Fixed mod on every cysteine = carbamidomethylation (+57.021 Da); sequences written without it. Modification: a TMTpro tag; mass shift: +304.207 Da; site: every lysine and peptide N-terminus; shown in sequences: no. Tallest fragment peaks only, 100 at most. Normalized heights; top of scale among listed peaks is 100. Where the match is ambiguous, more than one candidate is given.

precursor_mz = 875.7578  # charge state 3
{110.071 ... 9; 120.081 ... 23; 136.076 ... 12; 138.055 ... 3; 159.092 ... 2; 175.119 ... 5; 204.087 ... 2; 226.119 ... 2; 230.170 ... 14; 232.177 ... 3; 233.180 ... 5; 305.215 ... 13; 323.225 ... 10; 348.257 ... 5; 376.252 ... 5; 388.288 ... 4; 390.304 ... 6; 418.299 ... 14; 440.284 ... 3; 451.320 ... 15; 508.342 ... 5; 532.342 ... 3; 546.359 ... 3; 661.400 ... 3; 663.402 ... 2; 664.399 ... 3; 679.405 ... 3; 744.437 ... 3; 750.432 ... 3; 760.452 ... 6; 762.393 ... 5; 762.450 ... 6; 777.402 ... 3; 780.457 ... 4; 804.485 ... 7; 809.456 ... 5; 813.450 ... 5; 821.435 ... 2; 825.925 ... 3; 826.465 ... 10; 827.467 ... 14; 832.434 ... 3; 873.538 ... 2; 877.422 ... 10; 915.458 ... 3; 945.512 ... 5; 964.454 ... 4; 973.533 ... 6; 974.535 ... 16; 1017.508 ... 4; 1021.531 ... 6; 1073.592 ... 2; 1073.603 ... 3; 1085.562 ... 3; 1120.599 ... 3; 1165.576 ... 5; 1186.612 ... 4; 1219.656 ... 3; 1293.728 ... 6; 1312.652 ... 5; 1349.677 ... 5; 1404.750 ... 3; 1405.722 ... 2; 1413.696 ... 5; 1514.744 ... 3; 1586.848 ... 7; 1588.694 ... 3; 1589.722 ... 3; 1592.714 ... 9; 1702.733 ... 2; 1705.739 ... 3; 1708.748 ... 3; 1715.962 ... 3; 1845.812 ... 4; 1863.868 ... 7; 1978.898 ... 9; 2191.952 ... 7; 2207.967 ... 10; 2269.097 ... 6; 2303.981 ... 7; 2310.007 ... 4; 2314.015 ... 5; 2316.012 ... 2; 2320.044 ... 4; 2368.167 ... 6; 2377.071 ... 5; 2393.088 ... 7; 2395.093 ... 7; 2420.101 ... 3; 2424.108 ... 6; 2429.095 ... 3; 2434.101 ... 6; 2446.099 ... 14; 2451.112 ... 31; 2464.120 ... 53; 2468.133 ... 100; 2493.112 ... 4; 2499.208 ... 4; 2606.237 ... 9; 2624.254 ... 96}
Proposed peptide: INDDDSFTTFFSETGNGK plus a sodium ion in place of a proton (+21.982 Da), site not determined
Est. probability: 90%
Fragment ions: 120.081 (immonium F) | 305.215 (cleaved tag) | 390.304 (a1) | 418.299 (b1) | 451.320 (y1) | 508.342 (y2) | 532.342 (b2) | 661.400 (y4-H2O) | 679.405 (y4) | 762.393 (b4) | 762.450 (y5-H2O) | 780.457 (y5) | 877.422 (b5) | 964.454 (b6) | 1165.576 (y8) | 1312.652 (y9) | 1413.696 (y10) | 1514.744 (y11) | 1845.812 (b13) | 1863.868 (y14) | 1978.898 (y15) | 2207.967 (y17)

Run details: Derived from Rattus norvegicus. Experimental condition: material: hippocampus; time: young adult (8 weeks old at start); tmt mix: ethanol gavage and water gavage rats; fraction: 23. Cleaved with trypsin. The mass spectrometer was Q Exactive HF.